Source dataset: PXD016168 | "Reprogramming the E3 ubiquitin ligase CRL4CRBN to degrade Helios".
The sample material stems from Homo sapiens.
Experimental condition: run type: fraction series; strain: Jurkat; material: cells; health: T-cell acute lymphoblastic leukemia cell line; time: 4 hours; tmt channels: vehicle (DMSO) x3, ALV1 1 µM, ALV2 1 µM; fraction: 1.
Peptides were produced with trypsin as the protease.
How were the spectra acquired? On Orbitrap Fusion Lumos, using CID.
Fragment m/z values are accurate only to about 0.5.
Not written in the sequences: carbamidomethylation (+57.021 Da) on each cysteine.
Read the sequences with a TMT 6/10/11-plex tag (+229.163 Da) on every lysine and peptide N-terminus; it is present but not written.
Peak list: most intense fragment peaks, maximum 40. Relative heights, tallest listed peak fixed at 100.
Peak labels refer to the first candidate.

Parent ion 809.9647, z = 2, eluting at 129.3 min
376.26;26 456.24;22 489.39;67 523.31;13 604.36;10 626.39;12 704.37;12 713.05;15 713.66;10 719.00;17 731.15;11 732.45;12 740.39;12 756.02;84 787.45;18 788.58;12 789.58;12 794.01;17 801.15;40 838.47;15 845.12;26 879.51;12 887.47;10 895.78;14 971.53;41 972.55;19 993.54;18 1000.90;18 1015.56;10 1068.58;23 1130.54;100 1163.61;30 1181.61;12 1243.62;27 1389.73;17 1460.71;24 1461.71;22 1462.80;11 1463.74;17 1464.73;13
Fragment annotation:
- 376.26: y1
- 489.39: y2
- 604.36: y3
- 732.45: y4
- 879.51: y5
- 993.54: y6
- 1163.61: y8
- 456.24: b2
- 626.39: b4
- 740.39: b5
- 887.47: b6
- 1015.56: b7
- 1130.54: b8
- 1243.62: b9
- 801.15: parent-H2O²⁺
Best match: PEGLNFQDLK, 99%
PTMs: only the fixed ones; Chemical formula: C68[13C]8H121N15[15N]2O21; Error: +1.0 ppm; Intensity explained: 45%; Protein: Replication protein A 32 kDa subunit (RPA2, P15927); Precursor neutral mass: 1617.915 Da